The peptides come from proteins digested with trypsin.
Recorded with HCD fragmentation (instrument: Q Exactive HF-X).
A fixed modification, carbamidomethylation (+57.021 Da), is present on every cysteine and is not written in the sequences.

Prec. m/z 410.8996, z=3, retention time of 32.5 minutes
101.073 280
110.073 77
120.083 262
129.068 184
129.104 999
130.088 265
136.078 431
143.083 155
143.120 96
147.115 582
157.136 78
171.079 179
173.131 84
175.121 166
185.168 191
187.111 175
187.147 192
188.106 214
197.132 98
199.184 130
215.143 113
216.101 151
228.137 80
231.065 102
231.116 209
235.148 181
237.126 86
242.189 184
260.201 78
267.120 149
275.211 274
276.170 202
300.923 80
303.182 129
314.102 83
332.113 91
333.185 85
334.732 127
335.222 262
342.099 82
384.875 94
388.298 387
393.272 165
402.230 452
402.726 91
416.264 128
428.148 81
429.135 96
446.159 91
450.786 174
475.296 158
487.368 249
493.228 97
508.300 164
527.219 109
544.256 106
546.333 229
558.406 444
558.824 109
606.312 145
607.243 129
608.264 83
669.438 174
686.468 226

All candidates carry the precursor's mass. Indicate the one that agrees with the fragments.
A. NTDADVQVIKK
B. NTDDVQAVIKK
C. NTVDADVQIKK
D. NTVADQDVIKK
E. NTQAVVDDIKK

Answer: B, NTDDVQAVIKK. Number of matched b and y ions: 8 for A, 12 for B, 6 for C, 7 for D and 6 for E.

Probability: 99%
Matched peaks:
* 101.07 = Imm-Q
* 129.10 = y1-H2O
* 130.09 = y1-NH3
* 147.12 = y1
* 188.11 = a2
* 216.10 = b2
* 275.21 = y2
* 314.10 = b3-NH3
* 332.11 = int. TDD
* 335.22 = y6-NH3 2+
* 388.30 = y3
* 393.27 = y7 2+
* 428.15 = b4-H2O
* 429.14 = b4-NH3
* 446.16 = b4
* 450.79 = y8 2+
* 487.37 = y4
* 508.30 = y9 2+
* 527.22 = b5-H2O
* 558.41 = y5
* 558.82 = y10 2+
* 669.44 = y6-NH3
* 686.47 = y6